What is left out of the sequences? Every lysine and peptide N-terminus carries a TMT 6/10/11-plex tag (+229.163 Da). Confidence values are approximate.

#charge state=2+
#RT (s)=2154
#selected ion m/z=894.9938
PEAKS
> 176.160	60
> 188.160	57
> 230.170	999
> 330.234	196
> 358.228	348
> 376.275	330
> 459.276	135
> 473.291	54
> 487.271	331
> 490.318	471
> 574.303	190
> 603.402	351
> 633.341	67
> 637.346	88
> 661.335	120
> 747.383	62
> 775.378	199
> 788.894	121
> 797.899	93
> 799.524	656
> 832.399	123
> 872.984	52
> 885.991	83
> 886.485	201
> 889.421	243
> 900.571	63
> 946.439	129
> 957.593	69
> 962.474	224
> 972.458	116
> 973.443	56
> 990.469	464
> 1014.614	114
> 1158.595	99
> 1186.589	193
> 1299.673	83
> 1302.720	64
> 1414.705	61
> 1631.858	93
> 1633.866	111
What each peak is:
ion	m/z
intact tag	230.170
a1	330.234
b1	358.228
y1	376.275
a2	459.276
y2-NH3	473.291
b2	487.271
y2	490.318
b3	574.303
y3	603.402
a4	633.341
b4	661.335
a5	747.383
b5	775.378
y5	799.524
b6	832.399
p-H2O++	885.991
p-NH3++	886.485
b7	889.421
y6	900.571
y7	957.593
a8	962.474
b8-H2O	972.458
b8-NH3	973.443
b8	990.469
y8	1014.614
a10	1158.595
b10	1186.589
b11	1299.673
y11	1302.720
Putative peptide: QESSNGGTPVINK
Est. probability: 0.99
Modifications: only the fixed ones; Chemical formula: C70[13C]8H131N19[15N]2O26; Calculated mass: 1787.9783 Da; Precursor mass error: -2.9 ppm; Stretches of unproven order: P9-V10

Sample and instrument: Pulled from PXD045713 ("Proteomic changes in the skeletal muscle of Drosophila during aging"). Derived from Drosophila melanogaster. Experimental condition: run type: fraction series; strain: w1118; material: thorax (skeletal muscle), male; mixed conditions: age 1 week and 8 weeks; fraction: 11. The peptides result from digestion with trypsin. The instrument in this experiment was Orbitrap Fusion; ions were fragmented by HCD.